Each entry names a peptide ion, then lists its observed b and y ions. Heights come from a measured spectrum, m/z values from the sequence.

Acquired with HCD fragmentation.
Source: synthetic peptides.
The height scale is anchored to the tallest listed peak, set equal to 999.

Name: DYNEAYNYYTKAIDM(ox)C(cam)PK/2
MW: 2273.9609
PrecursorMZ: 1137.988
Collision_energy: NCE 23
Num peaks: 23
244.166 160 y2
404.196 100 y3
522.183 50 b4
551.232 999 y4
593.220 150 b5
666.259 260 y5
756.284 130 b6
760.350 50 y12^2
779.343 120 y6
841.881 140 y13^2
850.380 180 y7
870.326 40 b7
877.400 210 y14^2
978.475 60 y8
998.943 120 y16^2
1033.390 130 b8
1079.522 70 y9
1080.474 460 y17^2
1196.453 40 b9
1242.586 160 y10
1405.649 110 y11
1519.692 60 y12
1724.744 190 b14

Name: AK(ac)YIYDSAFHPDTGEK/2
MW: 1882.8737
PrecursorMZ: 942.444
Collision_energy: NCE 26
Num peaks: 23
147.113 60 y1
242.150 999 b2
405.213 999 b3
434.225 290 y4
518.297 310 b4
646.304 999 y6
681.361 50 b5
683.799 30 y12^2
740.341 60 y13^2
783.363 350 y7
796.388 50 b6
821.873 470 y14^2
906.926 110 y15^2
930.432 220 y8
954.457 50 b8
1001.469 190 y9
1088.501 450 y10
1203.528 470 y11
1238.584 380 b10
1366.591 969 y12
1450.664 140 b12
1479.675 410 y13
1642.738 400 y14

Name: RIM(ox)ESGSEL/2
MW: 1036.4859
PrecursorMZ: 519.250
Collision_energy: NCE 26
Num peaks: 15
132.102 410 y1
261.145 50 y2
270.192 20 b2
317.155 20 b5^2
345.666 20 b6^2
348.177 30 y3
389.182 50 b7^2
417.228 60 b3
453.703 30 b8^2
492.230 20 y5
546.270 80 b4
633.302 100 b5
690.324 310 b6
777.356 480 b7
906.399 999 b8

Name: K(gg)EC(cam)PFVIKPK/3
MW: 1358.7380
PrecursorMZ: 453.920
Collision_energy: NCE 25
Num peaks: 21
147.113 50 y1
186.598 10 b2^2
243.176 110 y4^2
244.166 460 y2
266.613 60 b3^2
292.710 140 y5^2
372.188 120 b2
372.261 180 y3
388.673 170 b5^2
414.771 250 y7^2
438.208 50 b6^2
485.345 999 y4
494.786 130 y8^2
532.218 529 b3
584.413 819 y5
629.271 210 b4
731.481 150 y6
776.340 519 b5
828.534 180 y7
875.408 90 b6
988.492 40 b7

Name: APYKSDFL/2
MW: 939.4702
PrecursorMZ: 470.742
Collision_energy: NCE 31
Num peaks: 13
132.102 320 y1
169.097 160 b2
279.170 90 y2
331.661 20 b6^2
332.160 30 b3
435.224 999 y7^2
481.229 10 y4
547.287 10 b5
609.324 160 y5
662.314 100 b6
772.388 460 y6
809.383 200 b7
869.440 150 y7

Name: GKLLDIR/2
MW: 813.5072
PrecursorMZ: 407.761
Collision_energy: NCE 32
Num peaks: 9
175.119 100 y1
186.124 260 b2
288.203 999 y2
299.208 80 b3
403.230 90 y3
412.292 20 b4
516.314 230 y4
527.319 20 b5
629.398 559 y5

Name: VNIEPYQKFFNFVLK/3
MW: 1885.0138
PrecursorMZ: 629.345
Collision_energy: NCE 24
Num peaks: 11
147.113 77 y1
214.119 359 b2
260.197 26 y2
327.203 77 b3
456.245 51 b4
715.895 999 y11^2
767.445 51 y6
780.417 307 y12^2
836.958 768 y13^2
893.980 487 y14^2
914.513 51 y7

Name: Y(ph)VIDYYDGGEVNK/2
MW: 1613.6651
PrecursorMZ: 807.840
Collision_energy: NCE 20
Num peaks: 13
147.113 80 y1
261.156 140 y2
343.105 709 b2
456.189 380 b3
571.216 320 b4
603.310 170 y6
636.791 150 y11^2
718.337 300 y7
734.280 330 b5
881.400 789 y8
1044.463 400 y9
1159.490 999 y10
1272.574 430 y11

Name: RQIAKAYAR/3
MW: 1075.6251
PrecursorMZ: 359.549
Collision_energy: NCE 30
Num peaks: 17
175.119 230 y1
205.113 10 y3^2
235.148 10 b4^2
240.632 20 y4^2
246.156 180 y2
285.167 390 b2
304.679 60 y5^2
334.714 130 b6^2
340.198 10 y6^2
398.251 400 b3
409.219 509 y3
469.288 470 b4
480.257 999 y4
597.383 120 b5
608.352 280 y5
668.420 20 b6
679.389 80 y6

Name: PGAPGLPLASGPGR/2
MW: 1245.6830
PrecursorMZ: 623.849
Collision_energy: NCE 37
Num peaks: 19
155.081 569 b2
175.119 20 y1
226.119 280 b3
323.171 20 b4
329.193 20 y3
377.714 70 y8^2
380.193 70 b5
386.215 50 y4
473.247 70 y5
493.277 40 b6
511.293 30 y11^2
544.284 120 y6
657.368 70 y7
754.421 999 y8
867.505 50 y9
924.526 140 y10
1021.579 420 y11
1092.616 30 y12
1149.637 100 y13

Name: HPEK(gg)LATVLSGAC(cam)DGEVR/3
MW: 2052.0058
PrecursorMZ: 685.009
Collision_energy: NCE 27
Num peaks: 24
175.119 90 y1
235.119 70 b2
274.187 70 y2
368.158 90 y6^2
446.238 40 b7^2
460.251 180 y4
475.703 70 y9^2
495.772 150 b8^2
532.245 90 y10^2
552.314 40 b9^2
575.278 130 y5
595.830 40 b10^2
606.299 60 b4
719.383 90 b5
735.309 280 y6
790.421 120 b6
806.346 190 y7
863.368 589 y8
891.468 70 b7
950.400 999 y9
990.537 160 b8
1063.484 420 y10
1103.621 60 b9
1162.552 50 y11

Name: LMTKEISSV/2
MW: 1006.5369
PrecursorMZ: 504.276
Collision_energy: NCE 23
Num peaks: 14
118.086 160 y1
205.118 230 y2
245.132 300 b2
292.150 100 y3
346.180 30 b3
445.736 40 b8^2
447.734 40 y8^2
603.317 40 b5
662.372 60 y6
716.401 140 b6
763.420 999 y7
803.433 190 b7
890.465 170 b8
894.460 190 y8

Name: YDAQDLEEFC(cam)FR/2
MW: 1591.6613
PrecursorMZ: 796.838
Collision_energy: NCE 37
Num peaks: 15
175.119 290 y1
279.098 999 b2
322.187 140 y2
350.135 210 b3
478.193 20 b4
482.218 220 y3
593.220 40 b5
629.286 509 y4
758.329 589 y5
887.372 649 y6
1000.456 639 y7
1115.483 709 y8
1243.541 130 y9
1314.578 160 y10
1429.605 90 y11